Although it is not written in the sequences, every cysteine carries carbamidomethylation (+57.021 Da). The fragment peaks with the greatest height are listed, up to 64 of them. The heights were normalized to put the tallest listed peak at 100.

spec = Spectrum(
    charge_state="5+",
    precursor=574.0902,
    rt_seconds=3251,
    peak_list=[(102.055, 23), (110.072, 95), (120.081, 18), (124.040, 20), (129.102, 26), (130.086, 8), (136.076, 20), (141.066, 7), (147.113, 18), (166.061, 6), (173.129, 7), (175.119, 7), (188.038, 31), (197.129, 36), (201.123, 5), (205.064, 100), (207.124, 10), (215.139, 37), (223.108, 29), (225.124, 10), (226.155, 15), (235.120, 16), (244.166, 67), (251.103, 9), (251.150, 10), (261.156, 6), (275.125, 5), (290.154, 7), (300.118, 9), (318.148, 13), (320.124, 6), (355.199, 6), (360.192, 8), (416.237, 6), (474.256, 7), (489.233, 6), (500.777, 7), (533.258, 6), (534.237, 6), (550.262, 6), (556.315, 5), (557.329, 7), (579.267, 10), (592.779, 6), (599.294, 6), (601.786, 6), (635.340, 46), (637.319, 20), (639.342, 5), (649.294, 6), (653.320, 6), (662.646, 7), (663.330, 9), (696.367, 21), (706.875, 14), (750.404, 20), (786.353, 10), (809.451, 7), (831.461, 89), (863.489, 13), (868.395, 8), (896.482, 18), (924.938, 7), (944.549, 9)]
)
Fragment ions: {"147.11": "y1 +K", "244.17": "y2 +P", "474.26": "y4 +TE", "637.32": "y5 +Y", "750.40": "y6 +L", "863.49": "y7 +L", "500.78": "y8 2+ +H", "706.88": "y12 2+", "129.10": "y1-H2O", "130.09": "y1-NH3", "226.16": "y2-H2O", "355.20": "y3-H2O", "225.12": "b2-H2O", "649.29": "b6-H2O", "786.35": "b7-H2O", "601.79": "b11-H2O 2+", "868.40": "b16-H2O 2+", "924.94": "b17-H2O 2+", "102.06": "a1", "215.14": "a2", "300.12": "int. PSD", "550.26": "int. PSDIH", "110.07": "immonium H", "120.08": "immonium F", "136.08": "immonium Y"}
Likeliest peptide: ELESAHHPFTAPHPSDIHLLYTEPK [90%]
Modified residues: none
Molecular formula: C131H192N34O39
Monoisotopic mass: 2865.4086 Da
Cleavages seen: 8 of 24
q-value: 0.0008
Source protein: Aspartate--tRNA ligase, mitochondrial (DARS2, Q6PI48)
Location: 496-520

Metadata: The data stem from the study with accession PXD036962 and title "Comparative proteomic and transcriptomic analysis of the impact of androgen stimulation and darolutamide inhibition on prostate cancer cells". Species: Homo sapiens. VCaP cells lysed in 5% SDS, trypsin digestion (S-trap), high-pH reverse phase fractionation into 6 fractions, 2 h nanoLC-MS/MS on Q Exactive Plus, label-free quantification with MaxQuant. The sample: strain: VCaP; material: prostate cancer cell line. The digestion used trypsin. Spectra were recorded on Q Exactive Plus using HCD fragmentation.